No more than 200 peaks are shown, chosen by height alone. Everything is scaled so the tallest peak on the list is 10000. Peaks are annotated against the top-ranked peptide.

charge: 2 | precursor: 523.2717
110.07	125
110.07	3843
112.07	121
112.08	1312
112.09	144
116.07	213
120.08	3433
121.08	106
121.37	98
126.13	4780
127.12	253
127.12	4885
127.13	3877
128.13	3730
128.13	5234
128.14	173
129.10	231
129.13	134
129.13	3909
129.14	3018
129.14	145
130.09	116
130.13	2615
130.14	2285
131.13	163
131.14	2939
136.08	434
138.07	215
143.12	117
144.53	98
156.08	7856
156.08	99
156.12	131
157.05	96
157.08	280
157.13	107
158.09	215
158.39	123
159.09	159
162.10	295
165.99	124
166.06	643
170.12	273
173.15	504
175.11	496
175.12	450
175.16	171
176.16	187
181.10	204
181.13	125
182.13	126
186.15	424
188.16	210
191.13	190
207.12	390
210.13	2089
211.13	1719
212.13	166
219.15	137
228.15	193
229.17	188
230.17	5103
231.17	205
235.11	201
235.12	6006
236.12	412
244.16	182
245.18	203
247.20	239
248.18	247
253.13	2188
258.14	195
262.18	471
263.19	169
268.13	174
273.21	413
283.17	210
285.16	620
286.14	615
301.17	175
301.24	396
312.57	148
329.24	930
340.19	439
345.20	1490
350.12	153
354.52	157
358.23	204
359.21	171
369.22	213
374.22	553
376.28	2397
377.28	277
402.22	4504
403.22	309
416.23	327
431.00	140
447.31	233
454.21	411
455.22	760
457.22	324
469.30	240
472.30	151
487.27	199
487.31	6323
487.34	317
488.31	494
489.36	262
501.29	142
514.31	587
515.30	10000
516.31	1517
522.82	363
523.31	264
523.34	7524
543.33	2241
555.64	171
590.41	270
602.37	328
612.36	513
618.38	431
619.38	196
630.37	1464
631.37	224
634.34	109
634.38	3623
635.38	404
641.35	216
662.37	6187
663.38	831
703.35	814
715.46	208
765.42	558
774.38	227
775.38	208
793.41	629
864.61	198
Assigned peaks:
y1: 156.08
y2: 253.13
b1: 345.20
b2: 402.22
b3: 515.30
b4: 662.37
b5: 793.41
y1-18: 138.07
y2-18: 235.12
a2: 374.22
a3: 487.31
a4: 634.38
a5: 765.42
H immonium: 110.07
F immonium: 120.08
intact tag: 230.17
reporter: 126.13
reporter: 127.12
reporter: 127.12
reporter: 127.13
reporter: 128.13
reporter: 128.13
reporter: 128.14
reporter: 129.13
reporter: 129.13
reporter: 129.14
reporter: 129.14
reporter: 130.13
reporter: 130.14
reporter: 131.13
reporter: 131.14
F immonium M+1: 121.08
intact tag M+1: 231.17
y2-18 M+1: 236.12
b2 M+1: 403.22
a3 M+1: 488.31
b3 M+1: 516.31
a4 M+1: 635.38
b4 M+1: 663.38
Proposed sequence: (tmt)-DGIFMPH (very likely, 95%)
Elemental formula: C45[13C]4H73N10[15N]O12S
Precursor mass error: +2.2 ppm
Bonds covered: 6 of 6
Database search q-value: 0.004
Taxon: Pisum sativum
Measured neutral mass: 1044.529 Da
Stretches of unproven order: none

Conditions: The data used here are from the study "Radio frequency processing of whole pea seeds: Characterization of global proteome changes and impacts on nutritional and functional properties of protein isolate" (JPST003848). The sample comes from Lathyrus oleraceus subsp. oleraceus. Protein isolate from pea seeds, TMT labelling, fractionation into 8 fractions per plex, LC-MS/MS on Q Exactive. The sample: material: seed protein isolate. Protease used: trypsin. The measurements used Q Exactive as the mass spectrometer and HCD for fragmentation.